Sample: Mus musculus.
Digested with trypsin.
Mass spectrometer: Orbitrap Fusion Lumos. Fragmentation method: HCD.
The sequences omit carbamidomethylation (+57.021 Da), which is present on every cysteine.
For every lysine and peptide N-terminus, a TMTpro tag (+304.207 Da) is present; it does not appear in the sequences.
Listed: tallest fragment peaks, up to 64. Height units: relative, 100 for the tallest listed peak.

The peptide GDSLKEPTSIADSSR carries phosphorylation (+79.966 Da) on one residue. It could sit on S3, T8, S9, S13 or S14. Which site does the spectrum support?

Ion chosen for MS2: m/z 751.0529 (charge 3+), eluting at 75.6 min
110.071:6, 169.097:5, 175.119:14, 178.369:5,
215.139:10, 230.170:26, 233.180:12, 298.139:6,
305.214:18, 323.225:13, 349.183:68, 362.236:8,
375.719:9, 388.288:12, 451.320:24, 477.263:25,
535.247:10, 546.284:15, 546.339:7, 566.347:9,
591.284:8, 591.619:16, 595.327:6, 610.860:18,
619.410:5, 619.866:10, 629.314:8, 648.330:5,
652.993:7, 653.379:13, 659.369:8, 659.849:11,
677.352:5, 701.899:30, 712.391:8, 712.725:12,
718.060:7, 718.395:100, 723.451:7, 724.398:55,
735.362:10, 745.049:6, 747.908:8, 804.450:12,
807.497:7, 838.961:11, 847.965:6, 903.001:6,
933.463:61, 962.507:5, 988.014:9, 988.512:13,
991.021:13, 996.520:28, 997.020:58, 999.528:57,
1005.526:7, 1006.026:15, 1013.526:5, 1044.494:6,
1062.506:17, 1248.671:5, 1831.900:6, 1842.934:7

The peptide is GDS(+79.97)LKEPTSIADSSR, with the modification on S3. Ion(s) y12^2 at 804.450, y9 at 933.463 and y10 at 1062.506: match for S3, no match for T8. Placement on S3 fits y12^2 at 804.450, y9 at 933.463 and y10 at 1062.506; placement on S9 does not. It is S3, and not S13, that fits y3 at 349.183, y9 at 933.463 and y10 at 1062.506.

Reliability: confident, 99%
Ion assignments:
m/z 175.119: y1
m/z 349.183: y3
m/z 535.247: y5
m/z 648.330: y6
m/z 735.362: y7
m/z 933.463: y9
m/z 1062.506: y10
m/z 747.908: y11^2
m/z 804.450: y12^2
m/z 362.236: b1
m/z 477.263: b2
m/z 595.327: b5^2
m/z 659.849: b6^2
m/z 1044.494: y10-18
m/z 838.961: y13-98^2
m/z 546.284: b3-98
m/z 659.369: b4-98
m/z 546.339: b5-98^2
m/z 610.860: b6-98^2
m/z 903.001: b12-98^2
m/z 718.395: precursor-98^3
m/z 745.049: precursor-18^3
m/z 305.214: tag ion